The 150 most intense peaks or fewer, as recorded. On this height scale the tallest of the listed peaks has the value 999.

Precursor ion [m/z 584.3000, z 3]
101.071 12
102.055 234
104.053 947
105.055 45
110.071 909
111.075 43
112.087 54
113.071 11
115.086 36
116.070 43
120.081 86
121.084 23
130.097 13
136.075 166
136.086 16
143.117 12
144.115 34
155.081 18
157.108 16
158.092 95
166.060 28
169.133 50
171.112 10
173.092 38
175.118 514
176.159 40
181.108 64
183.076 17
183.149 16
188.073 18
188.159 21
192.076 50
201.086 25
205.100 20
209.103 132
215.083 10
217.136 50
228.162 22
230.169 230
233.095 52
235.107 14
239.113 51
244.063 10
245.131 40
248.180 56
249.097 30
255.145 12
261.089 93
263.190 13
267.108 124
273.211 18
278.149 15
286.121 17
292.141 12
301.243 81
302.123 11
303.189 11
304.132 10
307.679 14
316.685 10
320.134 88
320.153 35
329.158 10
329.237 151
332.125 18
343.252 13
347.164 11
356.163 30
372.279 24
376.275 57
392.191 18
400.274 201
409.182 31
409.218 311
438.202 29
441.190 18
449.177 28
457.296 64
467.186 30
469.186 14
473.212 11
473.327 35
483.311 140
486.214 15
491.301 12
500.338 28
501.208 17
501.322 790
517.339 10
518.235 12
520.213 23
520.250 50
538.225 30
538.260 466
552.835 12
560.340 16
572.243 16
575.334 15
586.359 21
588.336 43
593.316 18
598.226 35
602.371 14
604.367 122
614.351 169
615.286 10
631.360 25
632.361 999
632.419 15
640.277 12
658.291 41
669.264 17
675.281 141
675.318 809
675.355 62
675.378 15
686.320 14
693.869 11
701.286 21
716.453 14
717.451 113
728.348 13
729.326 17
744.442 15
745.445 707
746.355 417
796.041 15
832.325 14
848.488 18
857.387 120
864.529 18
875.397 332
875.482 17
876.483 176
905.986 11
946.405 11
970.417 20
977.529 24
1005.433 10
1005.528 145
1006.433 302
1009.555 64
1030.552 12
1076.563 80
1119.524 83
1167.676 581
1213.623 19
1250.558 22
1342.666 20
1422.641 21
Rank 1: (tmt)-VATMLMEAHEAYR
Posterior probability: 99%
Mods: a TMT 6/10/11-plex tag on the N-terminus; Formula: C73[13C]4H124N19[15N]O22S2; Backbone bonds with an ion: 11 of 12; Source protein: Uncharacterized protein (NEMVEDRAFT_v1g167428, A7S7M3); Location: 331-343; Order not fixed by the main ion series: A11-Y12
What each peak is:
b4: 632.361
imm M: 104.053
imm H: 110.071
y5: 675.318
b3: 501.322
b5: 745.445
y1: 175.118
y4: 538.260
y6: 746.355
y7: 875.397
y3: 409.218
y8: 1006.433
imm E: 102.055
intact tag: 230.169
b2: 400.274
b6: 876.483
b4-H2O: 614.351
imm Y: 136.075
b1: 329.237
b7: 1005.528
b3-H2O: 483.311
internal AH: 209.103
internal HE: 267.108
a4: 604.367
y7-H2O: 857.387
a5: 717.451
y1-NH3: 158.092
internal ME: 261.089
y9: 1119.524
a1: 301.243
b8: 1076.563
internal AH-CO: 181.108
imm R-NH3: 112.087
internal TM: 233.095
internal HE-CO: 239.113
y4-H2O: 520.250
internal ML-CO: 217.136
imm M M+1: 105.055
imm H M+1: 111.075
y5-NH3: 658.291
internal ML: 245.131
internal AT: 173.092
a3: 473.327
internal AHEA: 409.182
internal EAHE: 467.186
internal HE-H2O: 249.097
y7(2+): 438.202
internal EA: 201.086
a7: 977.529
a2: 372.279
y10: 1250.558
y12: 1422.641
b10: 1342.666
internal TM-CO: 205.100
b9: 1213.623
internal AT-H2O: 155.081
y3-NH3: 392.191
a6: 848.488
internal MEA: 332.125
internal ATM-H2O: 286.121
internal EA-H2O: 183.076
internal HEAY: 501.208
y6-NH3: 729.326
y1-H2O: 157.108
internal MEAH: 469.186
internal AY: 235.107
y6-H2O: 728.348
y5-H2O(2+): 329.158
internal ATM: 304.132
internal TM-H2O: 215.083

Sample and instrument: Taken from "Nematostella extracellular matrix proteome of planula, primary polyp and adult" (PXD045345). Species sampled: Nematostella vectensis. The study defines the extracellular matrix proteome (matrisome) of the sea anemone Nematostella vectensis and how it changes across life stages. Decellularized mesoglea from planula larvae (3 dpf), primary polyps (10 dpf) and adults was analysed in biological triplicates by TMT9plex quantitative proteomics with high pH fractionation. Conditions of this sample: material: decellularized mesoglea (extracellular matrix). The digesting enzyme was trypsin. Instrument | Q Exactive.